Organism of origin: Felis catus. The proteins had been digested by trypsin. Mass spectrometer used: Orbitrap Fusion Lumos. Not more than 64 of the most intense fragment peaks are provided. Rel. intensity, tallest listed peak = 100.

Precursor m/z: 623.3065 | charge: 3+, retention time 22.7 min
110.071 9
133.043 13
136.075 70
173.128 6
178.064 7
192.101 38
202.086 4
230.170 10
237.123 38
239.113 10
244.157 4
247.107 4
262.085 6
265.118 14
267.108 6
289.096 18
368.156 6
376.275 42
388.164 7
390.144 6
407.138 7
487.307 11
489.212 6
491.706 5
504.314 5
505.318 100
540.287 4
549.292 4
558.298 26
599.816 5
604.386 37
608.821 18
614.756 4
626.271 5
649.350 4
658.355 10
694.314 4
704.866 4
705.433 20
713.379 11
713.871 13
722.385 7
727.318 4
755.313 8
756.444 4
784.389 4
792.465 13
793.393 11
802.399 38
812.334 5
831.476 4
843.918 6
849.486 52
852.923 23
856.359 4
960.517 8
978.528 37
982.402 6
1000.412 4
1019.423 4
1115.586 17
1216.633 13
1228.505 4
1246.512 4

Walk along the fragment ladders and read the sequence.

In neutral form, the 3+ precursor at m/z 623.3065 has a mass of 1866.898 Da.

Take water plus a proton (19.018) as the start and read the y series from the C-terminus:
y1 376.275: +357.257 = K(+229.16)
y2 505.318: +129.043 = E
y3 604.386: +99.068 = V
y4 705.433: +101.047 = T
y5 792.465: +87.032 = S
y6 849.486: +57.021 = G
y7 978.528: +129.042 = E
y8 1115.586: +137.058 = H
y9 1216.633: +101.047 = T
End of the y ladder to MH+: 651.27 = an open gap

b series (read from the N-terminus; start 1.007, a proton):
b2 265.118: +264.111 = tentatively T + Y, order unknown
b ion 1019.423: +754.305 = an open gap

Joining the ladders at b 265.118 and y 1216.633: 387.16 = an open gap

Together the steps give [gap 264.111][gap 387.16]THEGSTVEK(tmt), with each open stretch written as its mass.

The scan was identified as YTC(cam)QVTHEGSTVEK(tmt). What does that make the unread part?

The gap of 264.111 is YT, calculated 264.111.
The gap of 387.16 is C(cam)QV, calculated 387.158.
Whole peptide: calculated 1866.898 Da, measured 1866.898.

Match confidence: high
Fragment annotation:
y1 +K(tmt) 376.275
y2 +E 505.318
y3 +V 604.386
y4 +T 705.433
y5 +S 792.465
y6 +G 849.486
y7 +E 978.528
y8 +H 1115.586
y8^2+ 558.298
y9 +T 1216.633
y9^2+ 608.821
y10^2+ +V 658.355
y11^2+ +Q 722.385
y12^2+ +C(cam) 802.399
y13^2+ +T 852.923
b2 +YT 265.118
b8 1019.423
y2-H2O 487.307
y2-H2O^2+ 244.157
y6-H2O 831.476
y7-H2O 960.517
y8-H2O^2+ 549.292
y9-H2O^2+ 599.816
y10-H2O^2+ 649.350
y11-H2O^2+ 713.379
y11-NH3^2+ 713.871
y12-H2O^2+ 793.393
y13-H2O^2+ 843.918
b2-H2O 247.107
b3-H2O 407.138
b11-H2O 1246.512
a2 237.123
internal TH 239.113
internal TC(cam) 262.085
internal HE 267.108
internal C(cam)Q 289.096
internal THE 368.156
internal C(cam)QV 388.164
internal TC(cam)Q 390.144
internal TC(cam)QV 489.212
H immonium 110.071
C(cam) immonium 133.043
Y immonium 136.075
intact tag 230.170